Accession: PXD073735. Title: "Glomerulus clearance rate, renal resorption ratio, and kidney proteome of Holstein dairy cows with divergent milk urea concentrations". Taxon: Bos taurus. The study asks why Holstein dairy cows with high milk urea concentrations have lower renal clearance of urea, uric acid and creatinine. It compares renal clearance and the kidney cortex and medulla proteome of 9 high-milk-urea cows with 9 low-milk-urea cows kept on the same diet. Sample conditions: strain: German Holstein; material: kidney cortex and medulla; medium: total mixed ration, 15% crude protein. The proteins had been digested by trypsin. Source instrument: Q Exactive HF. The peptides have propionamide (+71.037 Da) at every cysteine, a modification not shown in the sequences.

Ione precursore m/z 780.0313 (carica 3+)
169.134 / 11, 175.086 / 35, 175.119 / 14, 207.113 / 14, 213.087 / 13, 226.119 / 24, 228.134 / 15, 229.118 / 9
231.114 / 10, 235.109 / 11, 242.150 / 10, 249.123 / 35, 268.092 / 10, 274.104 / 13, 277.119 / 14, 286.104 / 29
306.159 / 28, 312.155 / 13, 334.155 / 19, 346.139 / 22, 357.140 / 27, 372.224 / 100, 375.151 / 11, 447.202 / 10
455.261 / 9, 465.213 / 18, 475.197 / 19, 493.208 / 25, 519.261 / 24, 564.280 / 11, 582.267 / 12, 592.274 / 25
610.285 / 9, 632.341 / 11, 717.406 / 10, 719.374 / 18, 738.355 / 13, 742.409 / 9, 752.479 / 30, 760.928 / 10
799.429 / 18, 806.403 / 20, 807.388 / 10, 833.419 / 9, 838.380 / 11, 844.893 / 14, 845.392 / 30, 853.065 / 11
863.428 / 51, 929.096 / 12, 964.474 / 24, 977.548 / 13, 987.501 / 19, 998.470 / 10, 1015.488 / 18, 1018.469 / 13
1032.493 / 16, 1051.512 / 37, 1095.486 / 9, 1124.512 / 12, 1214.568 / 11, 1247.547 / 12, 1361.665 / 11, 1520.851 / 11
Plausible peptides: {"EFSFVQLSDAYSTGSSLM[Oxidation]PQK": "99%"}
Modified residues: oxidation on M18; Formula: C103H156N24O36S; Calculated monoisotopic mass: 2337.0835 Da; Precursor error: -4.9 ppm; Intensity explained: 51%; From protein: Argininosuccinate lyase (ASL, Q3SZJ0); Residues: 267-287
Peak identities: {"int. FS-CO": 207.113, "int. PQ": 226.119, "int. VQ": 228.134, "int. FS": 235.109, "int. QL": 242.150, "a2+": 249.123, "int. SDA": 274.104, "b2+": 277.119, "b3-H2O+": 346.139, "y3+": 372.224, "y4-CH4SO+": 455.261, "b4-H2O+": 493.208, "y4+": 519.261, "b5-H2O+": 592.274, "b5+": 610.285, "y5+": 632.341, "y6+": 719.374, "b6+": 738.355, "y7-CH4SO+": 742.409, "y8-CH4SO+": 799.429, "y7+": 806.403, "b7-H2O+": 833.419, "y8+": 863.428, "y9+": 964.474, "y10+": 1051.512, "b10+": 1124.512, "y11+": 1214.568}